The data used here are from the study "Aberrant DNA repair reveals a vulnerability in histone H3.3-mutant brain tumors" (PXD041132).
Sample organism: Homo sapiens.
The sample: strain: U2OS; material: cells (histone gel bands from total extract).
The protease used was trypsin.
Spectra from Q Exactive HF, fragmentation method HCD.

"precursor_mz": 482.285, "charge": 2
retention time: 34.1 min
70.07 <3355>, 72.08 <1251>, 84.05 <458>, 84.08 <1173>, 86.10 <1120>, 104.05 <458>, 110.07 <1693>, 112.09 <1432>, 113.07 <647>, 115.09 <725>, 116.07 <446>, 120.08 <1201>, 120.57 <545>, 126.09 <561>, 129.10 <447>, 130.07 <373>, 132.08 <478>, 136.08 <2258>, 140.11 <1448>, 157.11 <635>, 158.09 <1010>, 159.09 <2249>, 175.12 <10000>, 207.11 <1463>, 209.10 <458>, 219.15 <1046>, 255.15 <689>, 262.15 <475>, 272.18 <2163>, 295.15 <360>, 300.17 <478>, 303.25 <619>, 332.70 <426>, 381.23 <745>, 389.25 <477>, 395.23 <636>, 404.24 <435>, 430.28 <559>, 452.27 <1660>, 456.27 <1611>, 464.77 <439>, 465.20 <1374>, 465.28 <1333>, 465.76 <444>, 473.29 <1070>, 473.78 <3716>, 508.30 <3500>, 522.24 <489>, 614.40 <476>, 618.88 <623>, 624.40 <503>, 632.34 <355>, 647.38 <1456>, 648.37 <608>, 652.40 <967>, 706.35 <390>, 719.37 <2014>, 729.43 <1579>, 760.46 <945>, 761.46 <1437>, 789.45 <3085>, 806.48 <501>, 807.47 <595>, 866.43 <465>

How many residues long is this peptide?
The peptide is 7 residues long.

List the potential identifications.
WLRPVHR
Estimated confidence: 95%
Could also be: n/a

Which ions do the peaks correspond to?
y1 175.12
parent-NH3++ 473.78
y4 508.30
imm. P 70.07
b6 789.45
imm. W 159.09
a2 272.18
imm. H 110.07
b3 456.27
y5-NH3 647.38
a6 761.46
imm. R-NH3 112.09
imm. V 72.08
imm. L/I 86.10
y1-NH3 158.09
b5 652.40
y6-NH3 760.46
b6++ 395.23
y1-H2O 157.11
a5 624.40
b2 300.17
y6++ 389.25
y5++ 332.70
y2-NH3 295.15

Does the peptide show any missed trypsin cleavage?
Missed sites: 0.

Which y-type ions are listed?
y1, y4, y5 and y6.

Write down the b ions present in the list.
b2, b3, b5 and b6.

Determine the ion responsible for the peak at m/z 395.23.
The ion observed at m/z 395.23 is b6++. It represents the first 6 residues (WLRPVH), charge 2+.